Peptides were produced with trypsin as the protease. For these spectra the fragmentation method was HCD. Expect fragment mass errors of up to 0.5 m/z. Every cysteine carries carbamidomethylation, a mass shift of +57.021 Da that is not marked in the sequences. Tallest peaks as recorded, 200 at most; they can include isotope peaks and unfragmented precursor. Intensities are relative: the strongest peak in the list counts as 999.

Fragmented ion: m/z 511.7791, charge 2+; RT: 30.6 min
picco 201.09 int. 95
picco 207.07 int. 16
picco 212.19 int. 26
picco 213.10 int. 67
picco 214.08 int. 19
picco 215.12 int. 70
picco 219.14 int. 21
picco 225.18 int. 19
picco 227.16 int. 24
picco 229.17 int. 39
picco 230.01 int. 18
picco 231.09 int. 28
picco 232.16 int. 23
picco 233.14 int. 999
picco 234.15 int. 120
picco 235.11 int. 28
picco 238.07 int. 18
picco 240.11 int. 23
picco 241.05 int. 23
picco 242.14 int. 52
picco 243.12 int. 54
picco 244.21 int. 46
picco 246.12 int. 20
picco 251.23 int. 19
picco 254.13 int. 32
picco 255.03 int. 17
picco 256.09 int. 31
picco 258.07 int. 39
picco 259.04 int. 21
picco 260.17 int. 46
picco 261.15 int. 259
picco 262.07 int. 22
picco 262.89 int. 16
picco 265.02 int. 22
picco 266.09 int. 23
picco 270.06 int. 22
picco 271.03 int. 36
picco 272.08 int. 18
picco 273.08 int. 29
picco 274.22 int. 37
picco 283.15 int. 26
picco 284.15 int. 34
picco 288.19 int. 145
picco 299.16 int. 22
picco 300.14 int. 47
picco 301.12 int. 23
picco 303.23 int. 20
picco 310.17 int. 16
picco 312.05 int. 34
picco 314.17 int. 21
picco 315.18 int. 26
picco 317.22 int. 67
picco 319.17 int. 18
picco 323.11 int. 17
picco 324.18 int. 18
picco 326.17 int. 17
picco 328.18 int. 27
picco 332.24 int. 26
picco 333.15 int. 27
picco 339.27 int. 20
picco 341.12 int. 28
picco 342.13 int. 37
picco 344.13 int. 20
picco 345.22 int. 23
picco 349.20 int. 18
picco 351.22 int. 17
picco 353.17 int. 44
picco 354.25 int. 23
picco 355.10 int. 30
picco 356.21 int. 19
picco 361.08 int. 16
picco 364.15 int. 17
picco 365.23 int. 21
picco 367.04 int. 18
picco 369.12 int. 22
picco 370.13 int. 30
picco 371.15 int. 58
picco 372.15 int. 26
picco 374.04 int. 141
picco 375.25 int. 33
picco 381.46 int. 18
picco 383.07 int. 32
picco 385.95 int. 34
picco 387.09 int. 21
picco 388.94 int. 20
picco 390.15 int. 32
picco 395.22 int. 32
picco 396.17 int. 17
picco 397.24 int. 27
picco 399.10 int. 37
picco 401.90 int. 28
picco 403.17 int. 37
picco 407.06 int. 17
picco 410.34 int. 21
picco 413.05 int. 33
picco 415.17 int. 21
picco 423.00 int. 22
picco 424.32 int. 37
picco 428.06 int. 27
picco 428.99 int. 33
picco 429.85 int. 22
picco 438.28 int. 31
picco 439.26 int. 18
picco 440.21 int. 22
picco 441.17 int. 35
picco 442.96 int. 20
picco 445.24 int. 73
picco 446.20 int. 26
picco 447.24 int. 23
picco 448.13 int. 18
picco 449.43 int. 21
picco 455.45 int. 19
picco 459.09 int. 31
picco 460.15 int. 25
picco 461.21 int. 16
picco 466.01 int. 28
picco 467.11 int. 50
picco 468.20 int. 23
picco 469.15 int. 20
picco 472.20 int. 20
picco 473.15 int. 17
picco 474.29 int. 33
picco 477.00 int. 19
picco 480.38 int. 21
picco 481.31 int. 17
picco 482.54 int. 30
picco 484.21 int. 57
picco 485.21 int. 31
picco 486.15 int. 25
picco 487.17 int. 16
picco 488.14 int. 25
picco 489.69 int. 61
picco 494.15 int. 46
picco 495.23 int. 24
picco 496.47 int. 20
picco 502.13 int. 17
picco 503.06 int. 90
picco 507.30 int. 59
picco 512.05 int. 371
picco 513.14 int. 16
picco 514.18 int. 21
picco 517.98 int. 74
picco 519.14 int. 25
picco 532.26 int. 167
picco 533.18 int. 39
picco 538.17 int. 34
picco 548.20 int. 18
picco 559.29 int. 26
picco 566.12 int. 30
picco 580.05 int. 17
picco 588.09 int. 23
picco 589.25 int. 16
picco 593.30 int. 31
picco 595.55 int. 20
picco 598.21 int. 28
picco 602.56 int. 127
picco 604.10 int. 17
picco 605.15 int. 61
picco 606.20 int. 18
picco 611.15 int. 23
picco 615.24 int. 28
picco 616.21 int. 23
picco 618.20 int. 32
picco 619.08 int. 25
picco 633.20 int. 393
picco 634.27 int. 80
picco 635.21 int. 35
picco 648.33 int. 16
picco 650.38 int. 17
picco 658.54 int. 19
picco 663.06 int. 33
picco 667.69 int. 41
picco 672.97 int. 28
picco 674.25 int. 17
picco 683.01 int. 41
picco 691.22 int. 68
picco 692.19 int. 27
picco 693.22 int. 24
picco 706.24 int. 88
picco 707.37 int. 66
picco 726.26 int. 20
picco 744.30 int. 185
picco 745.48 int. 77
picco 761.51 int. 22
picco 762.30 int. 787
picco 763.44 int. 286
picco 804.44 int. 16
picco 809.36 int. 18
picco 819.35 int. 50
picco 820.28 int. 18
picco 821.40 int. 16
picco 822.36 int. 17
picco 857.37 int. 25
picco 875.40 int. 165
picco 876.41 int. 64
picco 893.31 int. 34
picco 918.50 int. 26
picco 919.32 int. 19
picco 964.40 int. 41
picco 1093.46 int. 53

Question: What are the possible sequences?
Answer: FLETSAGGLK (confident)

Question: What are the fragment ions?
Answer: a2 = 233.14; y2 = 260.17; b2 = 261.15; y4 = 374.04; b3 = 390.15; y5 = 445.24; y5 iso1 = 446.20; y6 = 532.26; y6 iso1 = 533.18; y7-18 = 615.24; y7 = 633.20; y7 iso1 = 634.27; b7 = 706.24; y8-18 = 744.30; y8-18 iso1 = 745.48; y8 = 762.30; y8 iso1 = 763.44; y9-18 = 857.37; y9 = 875.40

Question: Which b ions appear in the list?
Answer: b2, b3 and b7.

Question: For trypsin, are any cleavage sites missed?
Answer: There are none.